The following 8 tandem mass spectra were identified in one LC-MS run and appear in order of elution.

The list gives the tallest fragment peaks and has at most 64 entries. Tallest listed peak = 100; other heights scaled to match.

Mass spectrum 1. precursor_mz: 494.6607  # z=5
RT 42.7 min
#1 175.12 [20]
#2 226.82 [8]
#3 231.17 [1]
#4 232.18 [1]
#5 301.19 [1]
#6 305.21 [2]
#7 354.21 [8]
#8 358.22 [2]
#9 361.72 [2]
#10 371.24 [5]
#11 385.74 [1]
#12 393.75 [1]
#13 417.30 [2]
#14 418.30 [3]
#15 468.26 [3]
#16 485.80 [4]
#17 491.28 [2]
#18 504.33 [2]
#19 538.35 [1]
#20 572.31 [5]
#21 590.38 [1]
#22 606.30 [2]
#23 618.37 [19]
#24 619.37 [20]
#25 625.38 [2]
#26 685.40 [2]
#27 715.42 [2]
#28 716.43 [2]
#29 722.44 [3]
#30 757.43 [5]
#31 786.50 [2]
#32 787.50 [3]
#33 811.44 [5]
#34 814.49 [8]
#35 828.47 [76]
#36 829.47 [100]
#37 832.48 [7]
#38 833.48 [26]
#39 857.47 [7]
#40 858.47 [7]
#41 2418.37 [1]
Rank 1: [TMTpro]-EGDQVEFHLHNHPSSK[TMTpro], probability 90%
Modified residues: a TMTpro tag on the N-terminus and a TMTpro tag on K16 | Theoretical neutral mass: 2468.2694 Da | Bonds covered: 5 of 15 | Measured neutral mass: 2468.267 Da | Order not fixed by the main ion series: E1-G2, Q4-H12, S15-K16
Fragment matches: 305.21 is whole tag, 361.72 is y4++, 491.28 is b2, 538.35 is y2, 606.30 is b3, 625.38 is y3, 722.44 is y4

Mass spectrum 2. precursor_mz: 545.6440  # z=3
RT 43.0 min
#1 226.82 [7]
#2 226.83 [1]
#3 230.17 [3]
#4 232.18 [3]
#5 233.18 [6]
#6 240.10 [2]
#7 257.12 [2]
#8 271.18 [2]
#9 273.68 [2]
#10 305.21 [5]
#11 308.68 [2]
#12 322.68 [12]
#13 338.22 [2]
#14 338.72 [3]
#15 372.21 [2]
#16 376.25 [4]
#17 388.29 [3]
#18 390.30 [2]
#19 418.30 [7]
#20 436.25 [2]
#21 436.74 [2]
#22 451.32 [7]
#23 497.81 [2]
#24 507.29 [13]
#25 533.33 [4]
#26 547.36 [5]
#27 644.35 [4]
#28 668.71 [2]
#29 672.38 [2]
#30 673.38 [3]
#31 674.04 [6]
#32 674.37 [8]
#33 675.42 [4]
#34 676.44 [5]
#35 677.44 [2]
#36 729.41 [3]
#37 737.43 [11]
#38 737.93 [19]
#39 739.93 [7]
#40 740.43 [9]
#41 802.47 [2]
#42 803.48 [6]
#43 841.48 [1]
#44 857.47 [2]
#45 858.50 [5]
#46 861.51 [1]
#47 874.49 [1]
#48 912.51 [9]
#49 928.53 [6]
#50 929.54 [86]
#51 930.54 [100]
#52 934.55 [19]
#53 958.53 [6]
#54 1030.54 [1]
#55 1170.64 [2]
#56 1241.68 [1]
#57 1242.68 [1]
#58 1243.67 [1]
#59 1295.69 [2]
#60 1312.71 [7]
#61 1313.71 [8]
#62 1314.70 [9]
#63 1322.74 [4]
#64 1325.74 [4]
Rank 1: [TMTpro]-AMHVESPQK[TMTpro], probability 90%
Modified residues: a TMTpro tag on the N-terminus and a TMTpro tag on K9 | Theoretical neutral mass: 1633.9107 Da | Bonds covered: 7 of 8 | Measured neutral mass: 1633.910 Da | Order not fixed by the main ion series: P7-Q8
Fragment matches: 305.21 is whole tag, 322.68 is b3++, 338.72 is y3++, 372.21 is b4++, 376.25 is b1, 436.74 is b5++, 451.32 is y1, 507.29 is b2, 644.35 is b3, 874.49 is y5-H2O, 1241.68 is y8-H2O, 1242.68 is y8-H2O iso1

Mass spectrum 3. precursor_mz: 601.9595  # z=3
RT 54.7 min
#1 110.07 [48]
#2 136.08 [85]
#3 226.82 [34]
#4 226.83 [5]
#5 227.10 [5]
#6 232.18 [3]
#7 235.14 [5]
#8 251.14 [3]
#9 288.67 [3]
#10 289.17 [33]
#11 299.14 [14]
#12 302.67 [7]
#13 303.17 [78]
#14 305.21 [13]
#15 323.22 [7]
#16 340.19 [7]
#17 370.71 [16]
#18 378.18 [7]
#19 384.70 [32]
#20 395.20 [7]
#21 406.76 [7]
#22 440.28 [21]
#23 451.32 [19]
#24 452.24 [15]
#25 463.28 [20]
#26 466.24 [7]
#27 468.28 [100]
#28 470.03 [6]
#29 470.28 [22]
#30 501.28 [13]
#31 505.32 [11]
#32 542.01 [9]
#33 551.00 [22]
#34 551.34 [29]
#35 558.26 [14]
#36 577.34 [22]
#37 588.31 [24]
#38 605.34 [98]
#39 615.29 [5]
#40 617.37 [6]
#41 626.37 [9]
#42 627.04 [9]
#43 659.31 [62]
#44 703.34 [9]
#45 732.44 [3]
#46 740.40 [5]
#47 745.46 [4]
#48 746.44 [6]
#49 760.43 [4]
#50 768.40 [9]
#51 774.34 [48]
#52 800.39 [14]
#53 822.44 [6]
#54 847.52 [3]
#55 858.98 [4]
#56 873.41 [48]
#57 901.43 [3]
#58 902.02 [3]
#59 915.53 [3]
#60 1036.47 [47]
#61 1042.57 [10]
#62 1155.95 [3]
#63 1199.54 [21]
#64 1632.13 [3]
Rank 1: [TMTpro]-YHYYVDTYGYR, probability 99%
Modified residues: a TMTpro tag on the N-terminus | Theoretical neutral mass: 1802.8589 Da | Bonds covered: 8 of 10 | Measured neutral mass: 1802.857 Da | Order not fixed by the main ion series: G9-R11
Fragment matches: 110.07 is imm. H, 136.08 is imm. Y, 303.17 is b2++, 305.21 is whole tag, 378.18 is y3-NH3, 384.70 is b3++, 395.20 is y3, 440.28 is a1, 466.24 is b4++, 468.28 is b1, 558.26 is y4, 577.34 is a2, 605.34 is b2, 659.31 is y5, 740.40 is a3, 768.40 is b3, 774.34 is y6, 873.41 is y7, 1036.47 is y8, 1199.54 is y9

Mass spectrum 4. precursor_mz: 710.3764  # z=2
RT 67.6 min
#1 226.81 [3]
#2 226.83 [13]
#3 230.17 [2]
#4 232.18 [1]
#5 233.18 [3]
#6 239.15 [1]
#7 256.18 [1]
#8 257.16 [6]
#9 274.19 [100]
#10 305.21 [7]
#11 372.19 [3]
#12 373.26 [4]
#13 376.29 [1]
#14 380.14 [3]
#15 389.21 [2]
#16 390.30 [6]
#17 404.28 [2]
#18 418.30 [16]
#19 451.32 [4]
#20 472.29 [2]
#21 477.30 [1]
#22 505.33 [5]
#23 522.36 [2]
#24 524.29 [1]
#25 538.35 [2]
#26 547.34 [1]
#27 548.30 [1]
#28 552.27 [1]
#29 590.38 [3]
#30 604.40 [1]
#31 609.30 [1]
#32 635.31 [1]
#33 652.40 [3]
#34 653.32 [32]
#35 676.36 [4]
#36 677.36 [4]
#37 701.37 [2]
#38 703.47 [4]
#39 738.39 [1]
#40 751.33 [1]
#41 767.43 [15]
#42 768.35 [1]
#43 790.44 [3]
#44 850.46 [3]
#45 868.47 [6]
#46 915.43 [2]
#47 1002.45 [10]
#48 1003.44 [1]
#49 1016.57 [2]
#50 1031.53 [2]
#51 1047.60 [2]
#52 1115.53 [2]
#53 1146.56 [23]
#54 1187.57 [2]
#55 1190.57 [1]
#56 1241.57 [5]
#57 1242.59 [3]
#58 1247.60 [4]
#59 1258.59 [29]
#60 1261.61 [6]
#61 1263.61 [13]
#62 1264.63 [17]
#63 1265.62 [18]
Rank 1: [TMTpro]-ISFDTYDVR, probability 99%
Modified residues: a TMTpro tag on the N-terminus | Theoretical neutral mass: 1418.7366 Da | Bonds covered: 7 of 8 | Measured neutral mass: 1418.738 Da | Order not fixed by the main ion series: V8-R9
Fragment matches: 256.18 is y2-H2O, 257.16 is y2-NH3, 274.19 is y2, 305.21 is whole tag, 372.19 is y3-NH3, 380.14 is int DTY, 389.21 is y3, 390.30 is a1, 418.30 is b1, 505.33 is b2, 552.27 is y4, 635.31 is y5-H2O, 652.40 is b3, 653.32 is y5, 701.37 is p-H2O++, 751.33 is y6-NH3, 767.43 is b4, 768.35 is y6, 850.46 is b5-H2O, 868.47 is b5, 915.43 is y7, 1002.45 is y8, 1031.53 is b6, 1146.56 is b7

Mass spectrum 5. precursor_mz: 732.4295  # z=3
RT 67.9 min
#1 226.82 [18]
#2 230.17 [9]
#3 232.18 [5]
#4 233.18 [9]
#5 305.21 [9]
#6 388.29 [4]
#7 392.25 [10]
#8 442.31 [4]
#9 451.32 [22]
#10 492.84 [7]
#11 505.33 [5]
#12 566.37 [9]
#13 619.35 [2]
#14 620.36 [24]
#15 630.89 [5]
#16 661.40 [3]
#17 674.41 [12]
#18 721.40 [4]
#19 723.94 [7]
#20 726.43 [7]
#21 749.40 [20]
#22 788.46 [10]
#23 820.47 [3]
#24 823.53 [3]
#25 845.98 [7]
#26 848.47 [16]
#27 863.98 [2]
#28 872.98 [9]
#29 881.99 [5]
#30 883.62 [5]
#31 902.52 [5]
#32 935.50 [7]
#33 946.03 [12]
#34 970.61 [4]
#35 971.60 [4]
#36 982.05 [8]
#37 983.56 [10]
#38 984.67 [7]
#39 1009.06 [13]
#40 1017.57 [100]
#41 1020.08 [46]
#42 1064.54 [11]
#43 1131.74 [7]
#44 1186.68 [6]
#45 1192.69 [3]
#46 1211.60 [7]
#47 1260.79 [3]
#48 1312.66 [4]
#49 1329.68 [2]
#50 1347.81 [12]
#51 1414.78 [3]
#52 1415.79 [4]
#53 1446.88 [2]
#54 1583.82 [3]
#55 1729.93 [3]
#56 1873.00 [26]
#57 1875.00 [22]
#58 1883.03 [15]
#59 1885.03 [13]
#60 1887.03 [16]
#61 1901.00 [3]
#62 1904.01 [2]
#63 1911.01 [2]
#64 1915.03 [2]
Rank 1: [TMTpro]-SLDEVSEFTK[TMTpro]K[TMTpro], probability 99%
Modified residues: a TMTpro tag on the N-terminus, a TMTpro tag on K10 and a TMTpro tag on K11 | Theoretical neutral mass: 2194.2667 Da | Bonds covered: 10 of 10 | Measured neutral mass: 2194.267 Da | Order not fixed by the main ion series: none
Fragment matches: 305.21 is whole tag, 392.25 is b1, 442.31 is y2++, 451.32 is y1, 492.84 is y3++, 505.33 is b2, 566.37 is y4++, 620.36 is b3, 630.89 is y5++, 674.41 is y6++, 721.40 is a4, 723.94 is y7++, 726.43 is p-H2O+++, 749.40 is b4, 788.46 is y8++, 820.47 is a5, 845.98 is y9++, 848.47 is b5, 863.98 is b10-H2O++, 872.98 is b10++, 883.62 is y2, 902.52 is y10++, 935.50 is b6, 984.67 is y3, 1064.54 is b7, 1131.74 is y4, 1211.60 is b8, 1260.79 is y5, 1312.66 is b9, 1347.81 is y6, 1446.88 is y7

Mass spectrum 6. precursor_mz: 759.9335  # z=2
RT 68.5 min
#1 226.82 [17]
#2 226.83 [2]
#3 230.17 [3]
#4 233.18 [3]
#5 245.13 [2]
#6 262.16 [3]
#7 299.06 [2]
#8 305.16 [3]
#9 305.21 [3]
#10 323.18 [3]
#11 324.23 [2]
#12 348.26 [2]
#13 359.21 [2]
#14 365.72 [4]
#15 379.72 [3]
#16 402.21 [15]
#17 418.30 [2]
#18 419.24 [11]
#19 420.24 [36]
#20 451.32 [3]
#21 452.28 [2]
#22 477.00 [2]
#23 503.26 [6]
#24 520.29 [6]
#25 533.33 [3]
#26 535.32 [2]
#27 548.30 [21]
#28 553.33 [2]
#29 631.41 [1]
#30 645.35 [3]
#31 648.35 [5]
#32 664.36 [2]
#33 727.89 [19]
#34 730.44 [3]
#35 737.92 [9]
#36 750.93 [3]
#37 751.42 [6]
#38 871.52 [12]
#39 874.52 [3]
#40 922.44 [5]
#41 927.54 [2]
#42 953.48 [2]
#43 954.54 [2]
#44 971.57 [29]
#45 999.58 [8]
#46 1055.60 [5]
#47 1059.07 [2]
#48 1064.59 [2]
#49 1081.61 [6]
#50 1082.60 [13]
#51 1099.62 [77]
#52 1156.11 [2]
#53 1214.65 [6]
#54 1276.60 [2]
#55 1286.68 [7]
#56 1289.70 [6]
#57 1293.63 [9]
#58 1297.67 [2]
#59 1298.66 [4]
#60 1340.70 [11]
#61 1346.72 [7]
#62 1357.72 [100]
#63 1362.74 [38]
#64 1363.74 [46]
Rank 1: [TMTpro]-DQPILQTPFR, probability 99%
Modified residues: a TMTpro tag on the N-terminus | Theoretical neutral mass: 1517.8527 Da | Bonds covered: 6 of 9 | Measured neutral mass: 1517.852 Da | Order not fixed by the main ion series: P8-R10
Fragment matches: 245.13 is int PF, 305.16 is y2-NH3, 305.21 is whole tag, 324.23 is int PIL, 402.21 is y3-NH3, 419.24 is y3, 420.24 is b1, 452.28 is int QPIL, 503.26 is y4-NH3, 520.29 is y4, 548.30 is b2, 553.33 is int PILQT, 645.35 is b3, 648.35 is y5, 750.93 is p-H2O++, 751.42 is p-NH3++, 871.52 is b5, 874.52 is y7, 954.54 is y8-NH3, 971.57 is y8, 999.58 is b6, 1081.61 is y9-H2O, 1099.62 is y9

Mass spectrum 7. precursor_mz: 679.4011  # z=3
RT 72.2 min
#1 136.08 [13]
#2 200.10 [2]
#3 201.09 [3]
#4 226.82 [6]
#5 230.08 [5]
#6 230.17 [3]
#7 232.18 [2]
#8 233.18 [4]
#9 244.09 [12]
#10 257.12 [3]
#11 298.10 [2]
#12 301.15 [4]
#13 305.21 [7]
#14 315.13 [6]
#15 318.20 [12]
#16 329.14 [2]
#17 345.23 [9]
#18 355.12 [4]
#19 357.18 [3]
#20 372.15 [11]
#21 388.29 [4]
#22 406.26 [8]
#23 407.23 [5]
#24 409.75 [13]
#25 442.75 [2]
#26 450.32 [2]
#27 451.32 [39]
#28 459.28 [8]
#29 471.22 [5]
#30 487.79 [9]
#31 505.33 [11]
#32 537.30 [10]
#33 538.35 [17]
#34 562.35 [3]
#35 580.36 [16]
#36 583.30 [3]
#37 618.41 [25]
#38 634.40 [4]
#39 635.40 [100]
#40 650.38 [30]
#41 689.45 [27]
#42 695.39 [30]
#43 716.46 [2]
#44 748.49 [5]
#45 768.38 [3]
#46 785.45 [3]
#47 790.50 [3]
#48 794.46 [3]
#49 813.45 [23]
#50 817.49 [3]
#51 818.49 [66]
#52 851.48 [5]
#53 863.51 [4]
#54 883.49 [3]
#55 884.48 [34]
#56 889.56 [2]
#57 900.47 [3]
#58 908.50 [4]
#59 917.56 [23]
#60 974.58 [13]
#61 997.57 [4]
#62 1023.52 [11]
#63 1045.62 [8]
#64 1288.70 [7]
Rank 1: [TMTpro]-TVLAEVGAQDIPSK[TMTpro], probability 99%
Modified residues: a TMTpro tag on the N-terminus and a TMTpro tag on K14 | Theoretical neutral mass: 2035.1811 Da | Bonds covered: 13 of 13 | Measured neutral mass: 2035.181 Da | Order not fixed by the main ion series: none
Fragment matches: 200.10 is int AQ, 201.09 is int AE, 244.09 is int QD, 257.12 is int GAQ, 305.21 is whole tag, 315.13 is int AQD, 318.20 is y3++, 357.18 is int QDI, 372.15 is int GAQD, 406.26 is b1, 451.32 is y1, 505.33 is b2, 538.35 is y2, 618.41 is b3, 635.40 is y3, 689.45 is b4, 748.49 is y4, 790.50 is a5, 818.49 is b5, 863.51 is y5, 889.56 is a6, 917.56 is b6, 974.58 is b7, 1045.62 is b8, 1288.70 is b10

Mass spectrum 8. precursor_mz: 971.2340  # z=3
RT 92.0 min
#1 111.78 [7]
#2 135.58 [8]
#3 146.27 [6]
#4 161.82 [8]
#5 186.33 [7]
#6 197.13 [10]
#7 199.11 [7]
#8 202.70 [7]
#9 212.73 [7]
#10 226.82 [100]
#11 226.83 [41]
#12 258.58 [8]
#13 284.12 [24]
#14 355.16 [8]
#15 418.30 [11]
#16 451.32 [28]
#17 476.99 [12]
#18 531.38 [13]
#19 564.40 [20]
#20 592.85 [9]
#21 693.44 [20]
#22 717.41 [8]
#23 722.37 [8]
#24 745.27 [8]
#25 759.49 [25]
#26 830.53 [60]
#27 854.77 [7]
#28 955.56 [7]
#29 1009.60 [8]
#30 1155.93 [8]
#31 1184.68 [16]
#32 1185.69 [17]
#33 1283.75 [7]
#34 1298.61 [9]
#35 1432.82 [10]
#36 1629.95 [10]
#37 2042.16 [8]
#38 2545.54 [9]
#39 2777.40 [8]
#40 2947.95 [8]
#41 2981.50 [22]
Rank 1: [TMTpro]-LLLDAPEGAVPVPVLDESVELK[TMTpro], probability 90%
Modified residues: a TMTpro tag on the N-terminus and a TMTpro tag on K22 | Theoretical neutral mass: 2910.6815 Da | Bonds covered: 10 of 21 | Measured neutral mass: 2910.680 Da | Order not fixed by the main ion series: L3-D4, P6-A9, P11-V12, P13-V19
Fragment matches: 284.12 is int DAP, 355.16 is int APEG, 418.30 is b1, 451.32 is y1, 531.38 is b2, 564.40 is y2, 693.44 is y3, 759.49 is b4, 830.53 is b5, 1184.68 is b9, 1185.69 is b9 iso1, 1283.75 is b10, 1432.82 is y10

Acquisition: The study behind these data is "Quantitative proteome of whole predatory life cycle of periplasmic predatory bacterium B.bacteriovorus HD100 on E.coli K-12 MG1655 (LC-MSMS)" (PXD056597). The specimen is from Bdellovibrio bacteriovorus HD100. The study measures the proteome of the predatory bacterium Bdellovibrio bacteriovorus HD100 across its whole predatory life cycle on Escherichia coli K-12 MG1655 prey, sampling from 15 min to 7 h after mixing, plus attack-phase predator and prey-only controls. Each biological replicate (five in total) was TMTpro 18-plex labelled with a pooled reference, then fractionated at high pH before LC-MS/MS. The sample: strain: HD100 and K-12 MG1655; material: cell pellet; genotype: wild type; medium: Ca/HEPES buffer. Cleaved with trypsin. Run on Orbitrap Fusion Lumos.